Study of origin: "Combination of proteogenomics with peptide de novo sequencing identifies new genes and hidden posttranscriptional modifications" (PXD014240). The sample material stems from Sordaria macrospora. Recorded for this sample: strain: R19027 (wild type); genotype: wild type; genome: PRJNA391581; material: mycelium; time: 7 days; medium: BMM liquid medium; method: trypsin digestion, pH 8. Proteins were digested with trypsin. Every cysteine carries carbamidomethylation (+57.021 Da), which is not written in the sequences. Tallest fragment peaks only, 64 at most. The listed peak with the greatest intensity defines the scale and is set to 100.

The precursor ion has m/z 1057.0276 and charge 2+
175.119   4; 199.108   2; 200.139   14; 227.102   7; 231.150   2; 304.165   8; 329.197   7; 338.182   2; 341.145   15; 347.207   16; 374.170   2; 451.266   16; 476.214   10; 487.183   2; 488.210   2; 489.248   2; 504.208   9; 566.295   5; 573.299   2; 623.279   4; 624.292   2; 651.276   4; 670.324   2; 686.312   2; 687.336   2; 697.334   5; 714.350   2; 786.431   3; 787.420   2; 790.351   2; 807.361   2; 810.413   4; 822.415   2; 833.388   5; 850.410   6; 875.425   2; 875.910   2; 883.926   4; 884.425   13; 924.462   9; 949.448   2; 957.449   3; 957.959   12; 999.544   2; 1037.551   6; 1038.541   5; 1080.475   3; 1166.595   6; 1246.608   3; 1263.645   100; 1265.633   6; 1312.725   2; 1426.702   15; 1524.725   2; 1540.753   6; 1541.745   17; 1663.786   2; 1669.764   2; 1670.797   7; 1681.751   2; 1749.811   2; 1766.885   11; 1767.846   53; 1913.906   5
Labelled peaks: y10 1263.645, b3 347.207, y3 451.266, internal-PEN 341.145, y11 1426.702, b2 200.139, internal-PENY 504.208, y7 924.462, b3-H2O 329.197, internal-PE 227.102, y12 1540.753, y8 1037.551, y9 1166.595, b7 850.410, y5 697.334, y15 1913.906, b7-NH3 833.388, y4 566.295, y14^2 883.926, y1 175.119, y6 810.413, y10-NH3 1246.608, y15^2 957.449, internal-PE-CO 199.108, b5 573.299, y2 338.182, internal-FPEN 488.210, a7 822.415, y14-NH3 1749.811, y13 1669.764, internal-FPE 374.170, b6-NH3 670.324, b6 687.336, y14-NH3^2 875.425
Ranking: {"AKFPENYPELNLMDLYR": "99%"}
Explained intensity: 61% | Protein: arginine--tRNA ligase (SMACR_08028, A0A8S8ZRE2) | Location: 112-128 | Protein's organism: Sordaria macrospora | Order taken from the database: A1-K2